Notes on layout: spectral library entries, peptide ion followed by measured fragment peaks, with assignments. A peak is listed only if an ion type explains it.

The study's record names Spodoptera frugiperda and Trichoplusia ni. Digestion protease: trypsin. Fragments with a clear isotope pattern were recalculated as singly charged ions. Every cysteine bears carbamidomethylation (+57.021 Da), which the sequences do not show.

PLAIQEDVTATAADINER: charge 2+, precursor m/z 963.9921
[157.13,7] <internal LA-CO>, [175.12,14] <y1>, [183.15,37] <a2>, [185.13,6] <internal LA>, [211.14,49] <b2>, [242.15,5] <internal IQ>, [258.11,5] <internal QE>, [282.18,100] <b3>
[304.16,3] <y2>, [313.19,5] <internal AIQ>, [367.27,22] <a4>, [373.13,5] <internal QED>, [395.27,14] <b4>, [401.18,3] <y3-NH3>, [418.20,5] <y3>, [506.30,2] <b5-NH3>
[523.32,6] <b5>, [531.29,32] <y4>, [646.32,7] <y5>, [652.37,4] <b6>, [717.35,8] <y6>, [767.39,9] <b7>, [788.39,11] <y7>, [889.44,18] <y8>
[960.47,21] <y9>, [1061.52,42] <y10>, [1160.59,26] <y11>, [1275.62,29] <y12>, [1386.65,5] <y13-H2O>, [1404.66,30] <y13>, [1514.71,6] <y14-H2O>, [1515.70,19] <y14-NH3>
[1532.72,28] <y14>, [1645.80,13] <y15>, [1716.84,8] <y16>
Certainty: 99%

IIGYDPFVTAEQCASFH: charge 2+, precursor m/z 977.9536
[110.07,20] <imm(H)>, [120.08,28] <imm(F)>, [136.08,26] <imm(Y)>, [156.08,37] <y1>, [193.10,11] <internal GY-CO>, [199.18,100] <a2>, [217.13,21] <internal PF-CO>, [221.09,8] <internal GY>
[227.18,40] <b2>, [245.13,31] <internal PF>, [284.20,28] <b3>, [303.14,11] <y2>, [336.12,15] <internal GYD>, [344.20,18] <internal PFV>, [390.18,12] <y3>, [430.19,7] <internal TAEQ>
[449.20,19] <internal IGYD>, [461.21,8] <y4>, [621.24,18] <y5>, [732.28,10] <y6-NH3>, [749.30,7] <y6>, [878.34,12] <y7>, [949.38,17] <y8>, [1050.43,38] <y9>
[1149.50,14] <y10>, [1393.62,31] <y12>
Certainty: 99%